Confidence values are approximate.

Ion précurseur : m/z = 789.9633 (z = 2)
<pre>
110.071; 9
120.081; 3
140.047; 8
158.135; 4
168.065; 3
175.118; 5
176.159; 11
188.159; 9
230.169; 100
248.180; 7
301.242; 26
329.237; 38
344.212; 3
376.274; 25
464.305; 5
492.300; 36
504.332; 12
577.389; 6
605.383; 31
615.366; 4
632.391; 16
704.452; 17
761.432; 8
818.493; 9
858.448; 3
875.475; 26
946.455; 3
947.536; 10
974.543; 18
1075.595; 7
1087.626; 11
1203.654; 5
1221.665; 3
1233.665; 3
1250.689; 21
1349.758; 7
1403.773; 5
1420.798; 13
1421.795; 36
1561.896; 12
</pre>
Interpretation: [TMT6plex]-VYLVNEQQK[TMT6plex] (almost certain)
PTMs: a TMT 6/10/11-plex tag on the N-terminus and a TMT 6/10/11-plex tag on K9 | Theoretical neutral mass: 1577.9183 Da | Mass error: -3.9 ppm | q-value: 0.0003 | Protein match: Probable ATP-dependent RNA helicase DDX23 (NEMVEDRAFT_v1g228991, A7RYA5) | Residues: 600-608 | Protein's organism: Nematostella vectensis
Peak assignments: [(376.274, "y(1) +K[TMT6plex]"), (504.332, "y(2) +Q"), (632.391, "y(3) +Q"), (761.432, "y(4) +E"), (875.475, "y(5) +N"), (974.543, "y(6) +V"), (1087.626, "y(7) +L"), (1250.689, "y(8) +Y"), (329.237, "b(1) +[TMT6plex]-V"), (492.300, "b(2) +Y"), (605.383, "b(3) +L"), (704.452, "b(4) +V"), (818.493, "b(5) +N"), (947.536, "b(6) +E"), (1075.595, "b(7) +Q"), (1203.654, "b(8) +Q"), (615.366, "y(3)-17"), (858.448, "y(5)-17"), (1233.665, "y(8)-17"), (301.242, "a(1)"), (464.305, "a(2)"), (577.389, "a(3)"), (230.169, "intact tag")]

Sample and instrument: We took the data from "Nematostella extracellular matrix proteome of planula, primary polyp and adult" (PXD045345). The specimen is from Nematostella vectensis. Sample details: material: decellularized mesoglea (extracellular matrix). The proteins were cleaved with trypsin. Analysis was carried out on Q Exactive.